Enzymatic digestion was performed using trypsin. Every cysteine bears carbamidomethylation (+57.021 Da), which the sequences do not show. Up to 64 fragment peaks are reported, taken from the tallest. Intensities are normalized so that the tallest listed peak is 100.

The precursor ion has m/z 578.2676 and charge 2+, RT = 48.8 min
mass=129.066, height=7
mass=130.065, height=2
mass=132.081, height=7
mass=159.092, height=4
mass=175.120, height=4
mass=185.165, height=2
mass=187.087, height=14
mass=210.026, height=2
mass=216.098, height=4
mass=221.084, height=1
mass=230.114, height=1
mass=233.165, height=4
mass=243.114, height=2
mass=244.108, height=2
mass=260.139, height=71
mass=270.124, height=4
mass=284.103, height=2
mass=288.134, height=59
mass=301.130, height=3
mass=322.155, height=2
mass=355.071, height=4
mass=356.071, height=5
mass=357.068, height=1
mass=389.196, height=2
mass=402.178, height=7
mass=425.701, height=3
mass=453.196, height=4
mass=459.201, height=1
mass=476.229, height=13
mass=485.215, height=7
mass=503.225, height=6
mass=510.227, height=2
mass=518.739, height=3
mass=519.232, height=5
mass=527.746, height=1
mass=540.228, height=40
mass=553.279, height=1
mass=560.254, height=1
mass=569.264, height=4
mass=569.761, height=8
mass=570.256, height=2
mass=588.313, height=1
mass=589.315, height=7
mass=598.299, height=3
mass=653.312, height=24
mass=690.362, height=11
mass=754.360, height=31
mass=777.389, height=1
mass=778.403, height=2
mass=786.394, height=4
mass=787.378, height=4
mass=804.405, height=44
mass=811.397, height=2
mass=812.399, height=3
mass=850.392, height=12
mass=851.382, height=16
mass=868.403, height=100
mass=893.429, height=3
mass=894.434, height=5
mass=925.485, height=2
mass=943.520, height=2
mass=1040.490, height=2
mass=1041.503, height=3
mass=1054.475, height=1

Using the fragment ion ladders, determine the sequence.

Precursor (2+) at m/z 578.2676: neutral mass 1154.521 Da.

The y-ion series, read from the C-terminus, with a start of 19.018 (water plus a proton):
y1 175.120: +156.102 = R
y2 322.155: +147.035 = M(+15.99)
y3 453.196: +131.041 = M
y4 540.228: +87.032 = S
y5 653.312: +113.084 = L/I
y6 754.360: +101.048 = T
y7 868.403: +114.043 = N
y8 1054.475: +186.072 = W
MH+ minus the last y ion: 101.05 = T

The b series is read from the N-terminus and starts from a proton (1.007):
b2 288.134: +287.127 = maybe M + R, or T + W; order not shown
b3 402.178: +114.044 = N
b4 503.225: +101.047 = T

The assignment is TWNTISMM(ox)R, and calculation gives its mass as 1154.521 Da. These steps cannot tell L from I.

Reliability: high
Explained peaks: {"868.403": "y7", "260.139": "a2", "288.134": "b2", "804.405": "y7-CH4SO", "540.228": "y4", "754.360": "y6", "653.312": "y5", "851.382": "y7-NH3", "476.229": "y4-CH4SO", "850.392": "y7-H2O", "690.362": "y6-CH4SO", "569.761": "parent-NH3 2+", "485.215": "b4-H2O", "589.315": "y5-CH4SO", "402.178": "b3", "503.225": "b4", "519.232": "y8-NH3 2+", "216.098": "NT internal", "453.196": "y3", "569.264": "parent-H2O 2+", "270.124": "b2-H2O", "175.120": "y1", "159.092": "immonium W", "425.701": "y7-H2O 2+", "598.299": "b5-H2O", "518.739": "y8-H2O 2+", "301.130": "WN internal", "322.155": "y2", "389.196": "y3-CH4SO", "527.746": "y8 2+", "1054.475": "y8"}